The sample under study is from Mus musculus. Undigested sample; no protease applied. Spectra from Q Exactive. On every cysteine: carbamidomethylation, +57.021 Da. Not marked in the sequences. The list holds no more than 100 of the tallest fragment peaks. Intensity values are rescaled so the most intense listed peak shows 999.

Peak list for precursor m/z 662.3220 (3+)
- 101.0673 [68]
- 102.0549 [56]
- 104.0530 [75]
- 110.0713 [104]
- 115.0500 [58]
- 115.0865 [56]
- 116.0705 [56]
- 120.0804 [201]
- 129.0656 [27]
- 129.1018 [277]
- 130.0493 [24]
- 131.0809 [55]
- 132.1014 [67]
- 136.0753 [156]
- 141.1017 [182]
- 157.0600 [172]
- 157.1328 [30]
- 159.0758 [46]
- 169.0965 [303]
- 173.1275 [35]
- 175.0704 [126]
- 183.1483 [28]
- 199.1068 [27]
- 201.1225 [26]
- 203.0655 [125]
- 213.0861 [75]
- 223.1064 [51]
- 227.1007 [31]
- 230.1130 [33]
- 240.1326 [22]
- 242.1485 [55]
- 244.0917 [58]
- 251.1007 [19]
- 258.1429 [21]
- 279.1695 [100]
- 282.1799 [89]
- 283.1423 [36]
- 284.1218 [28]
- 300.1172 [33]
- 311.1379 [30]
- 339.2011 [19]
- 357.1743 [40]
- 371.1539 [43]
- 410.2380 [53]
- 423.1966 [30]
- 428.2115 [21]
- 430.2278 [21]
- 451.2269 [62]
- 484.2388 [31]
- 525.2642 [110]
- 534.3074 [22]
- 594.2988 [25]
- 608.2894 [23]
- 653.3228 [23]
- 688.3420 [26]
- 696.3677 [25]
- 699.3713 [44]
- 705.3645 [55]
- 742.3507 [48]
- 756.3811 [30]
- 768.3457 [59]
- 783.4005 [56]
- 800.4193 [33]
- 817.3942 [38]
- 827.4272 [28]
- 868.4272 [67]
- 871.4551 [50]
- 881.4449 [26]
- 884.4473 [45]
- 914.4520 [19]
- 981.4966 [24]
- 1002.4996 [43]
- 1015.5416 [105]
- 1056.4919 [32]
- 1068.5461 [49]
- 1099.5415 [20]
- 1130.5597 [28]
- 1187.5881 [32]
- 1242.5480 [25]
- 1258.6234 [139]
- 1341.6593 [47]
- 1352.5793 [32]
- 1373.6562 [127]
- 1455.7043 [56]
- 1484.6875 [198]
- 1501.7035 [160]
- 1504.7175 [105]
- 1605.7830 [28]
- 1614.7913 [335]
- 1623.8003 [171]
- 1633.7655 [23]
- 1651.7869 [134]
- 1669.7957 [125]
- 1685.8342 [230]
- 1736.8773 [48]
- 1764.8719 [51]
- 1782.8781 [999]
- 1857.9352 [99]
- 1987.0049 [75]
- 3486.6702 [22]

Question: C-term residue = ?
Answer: Leucine or isoleucine (L/I).

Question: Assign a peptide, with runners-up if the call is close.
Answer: SDPALQDAGDTSKKEYFI [0.99]

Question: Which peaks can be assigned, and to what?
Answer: y16 = 1782.8781; y14 = 1614.7913; int PA = 169.0965; y15 = 1685.8342; imm. F = 120.0804; y13-NH3 = 1484.6875; int PA-CO = 141.1017; y13 = 1501.7035; imm. Y = 136.0753; y11 = 1258.6234; y12 = 1373.6562; a2 = 175.0704; b2 = 203.0655; int PALQD = 525.2642; y8 = 1015.5416; y2 = 279.1695; int PAL = 282.1799; int DP = 213.0861; y1 = 132.1014; int QD = 244.0917; imm. E = 102.0549; int LQ = 242.1485; int PALQ = 410.2380; y16-H2O = 1764.8719; y13-H2O²⁺ = 742.3507; y5 = 699.3713; b4 = 371.1539; int LQD = 357.1743; int YF-CO = 283.1423; b3 = 300.1172; y10 = 1187.5881; b5 = 484.2388; int YF = 311.1379; y9 = 1130.5597; int DPA = 284.1218; int AG = 129.0656; y10²⁺ = 594.2988; int KE-H2O = 240.1326; int ALQD = 428.2115; int KE = 258.1429

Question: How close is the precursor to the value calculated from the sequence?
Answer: The computed m/z is 662.3215; the error is therefore +0.8 ppm.